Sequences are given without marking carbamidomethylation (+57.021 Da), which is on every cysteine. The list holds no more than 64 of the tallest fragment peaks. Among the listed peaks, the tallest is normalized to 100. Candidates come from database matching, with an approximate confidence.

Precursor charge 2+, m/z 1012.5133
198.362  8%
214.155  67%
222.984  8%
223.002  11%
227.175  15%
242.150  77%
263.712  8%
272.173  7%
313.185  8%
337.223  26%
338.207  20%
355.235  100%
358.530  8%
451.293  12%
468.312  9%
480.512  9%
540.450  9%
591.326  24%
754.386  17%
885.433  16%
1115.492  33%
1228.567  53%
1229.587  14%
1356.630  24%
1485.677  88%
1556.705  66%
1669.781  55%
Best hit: QLLLAEQIDDMYATIMR
Reliability: confident
Chemical formula: C88H146N22O28S2
Intensity explained: 89%
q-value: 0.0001
Precursor neutral mass: 2023.012 Da
Assigned peaks: [(355.235, "b(3)"), (1485.677, "y(12)"), (242.150, "b(2)"), (214.155, "a(2)"), (1556.705, "y(13)"), (1669.781, "y(14)"), (1228.567, "y(10)"), (1115.492, "y(9)"), (337.223, "b(3)-H2O"), (1356.630, "y(11)"), (591.326, "y(5)"), (338.207, "b(3)-NH3"), (754.386, "y(6)"), (885.433, "y(7)"), (227.175, "int. LL"), (451.293, "b(4)-NH3"), (468.312, "b(4)")]

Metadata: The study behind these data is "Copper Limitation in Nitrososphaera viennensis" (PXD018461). Sampled organism(s): Nitrososphaera viennensis EN76. Recorded for this sample: strain: EN76; material: cells; treatment: copper limitation (TETA chelator); time: 13 days; extract: TRIzol protein extract. Peptides were generated by digestion with trypsin. Mass spectrometer used: Q Exactive Plus. Fragments with a clear isotope pattern were recalculated as singly charged ions.